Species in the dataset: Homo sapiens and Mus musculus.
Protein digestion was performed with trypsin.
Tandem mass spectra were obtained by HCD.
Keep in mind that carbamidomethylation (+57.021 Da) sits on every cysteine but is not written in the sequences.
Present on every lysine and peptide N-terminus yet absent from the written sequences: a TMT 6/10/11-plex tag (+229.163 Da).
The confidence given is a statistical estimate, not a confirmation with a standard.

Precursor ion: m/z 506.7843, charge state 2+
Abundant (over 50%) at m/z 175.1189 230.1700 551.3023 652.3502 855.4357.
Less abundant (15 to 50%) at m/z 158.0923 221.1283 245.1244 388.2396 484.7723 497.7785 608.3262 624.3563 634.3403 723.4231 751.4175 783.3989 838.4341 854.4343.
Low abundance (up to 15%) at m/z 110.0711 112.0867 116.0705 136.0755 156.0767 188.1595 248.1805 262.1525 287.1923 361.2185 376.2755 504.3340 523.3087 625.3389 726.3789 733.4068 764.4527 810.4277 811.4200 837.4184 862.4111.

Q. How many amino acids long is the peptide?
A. Residues: 7.

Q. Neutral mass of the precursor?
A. 1011.554 Da, calculated as (m/z − 1.00728) × 2.

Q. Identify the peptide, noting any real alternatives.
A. GTYTVSR
Match confidence: confident

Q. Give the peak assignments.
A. 652.3502 (b4) | 175.1189 (y1) | 551.3023 (b3) | 230.1700 (intact tag) | 245.1244 (y2-17) | 497.7785 (parent-18^2) | 751.4175 (b5) | 158.0923 (y1-17) | 634.3403 (b4-18) | 388.2396 (b2) | 723.4231 (a5) | 624.3563 (a4) | 262.1525 (y2) | 287.1923 (b1) | 523.3087 (a3) | 112.0867 (immonium R-17) | 733.4068 (b5-18) | 136.0755 (immonium Y) | 726.3789 (y6) | 361.2185 (y3)

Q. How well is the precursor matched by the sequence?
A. The computed m/z is 506.7849; the error is therefore -1.1 ppm.

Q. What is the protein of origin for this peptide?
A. WD repeat-containing protein 7 (Wdr7, Q920I9, Mus musculus), residues 878 to 884.